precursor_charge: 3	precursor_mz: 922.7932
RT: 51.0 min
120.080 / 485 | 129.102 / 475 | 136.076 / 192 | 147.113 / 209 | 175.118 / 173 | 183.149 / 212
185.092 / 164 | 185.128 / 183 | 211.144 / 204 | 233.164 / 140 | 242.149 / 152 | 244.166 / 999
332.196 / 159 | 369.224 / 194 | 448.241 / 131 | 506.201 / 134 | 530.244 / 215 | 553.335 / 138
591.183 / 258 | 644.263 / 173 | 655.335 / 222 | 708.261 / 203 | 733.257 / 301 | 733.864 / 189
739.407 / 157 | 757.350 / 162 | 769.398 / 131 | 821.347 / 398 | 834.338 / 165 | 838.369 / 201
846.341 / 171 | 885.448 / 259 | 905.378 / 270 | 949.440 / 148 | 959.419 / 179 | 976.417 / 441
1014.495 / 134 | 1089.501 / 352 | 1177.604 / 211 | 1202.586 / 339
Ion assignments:
- y1+ +K, 147.113
- y2+ +P, 244.166
- y8+, 834.338
- y9+ +A, 905.378
- y10+ +A, 976.417
- y11+ +I, 1089.501
- y12+ +L, 1202.586
- b4+, 506.201
- b6+ +SD, 708.261
- b7+ +L, 821.347
- b8+ +K, 949.440
- y1-H2O+, 129.102
- b6-CH4SO+, 644.263
- b7-CH4SO+, 757.350
- b8-CH4SO+, 885.448
- b9-H2O++, 530.244
- int IA, 185.128
- int LQ, 242.149
- imm. F, 120.080
Likeliest peptide: SRM(+15.99)DSDLKQFLQVLIAAC(+57.02)NGGSDPK - 90%
PTMs: oxidation on M3 and carbamidomethylation on C18
Elemental formula: C116H192N34O40S2
Intensity explained: 60%
Bond coverage: 11 of 24
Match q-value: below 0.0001
Protein match: Uncharacterized protein (CUB97_09345, A0A2M8MB78)
Residues: 155-179
Stretches of unproven order: S1-D4, S5-D6, Q9-V13, C18-D23

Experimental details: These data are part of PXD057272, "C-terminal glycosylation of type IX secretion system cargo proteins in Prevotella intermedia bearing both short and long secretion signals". The biological source of the sample is Prevotella intermedia ATCC 25611 = DSM 20706. The sample: strain: ATCC 25611; medium: brain-heart infusion and tryptic soy broth with hemin, vitamin K and cysteine; time: 24 h growth. The protease used was trypsin. The instrument used was Orbitrap Fusion Lumos.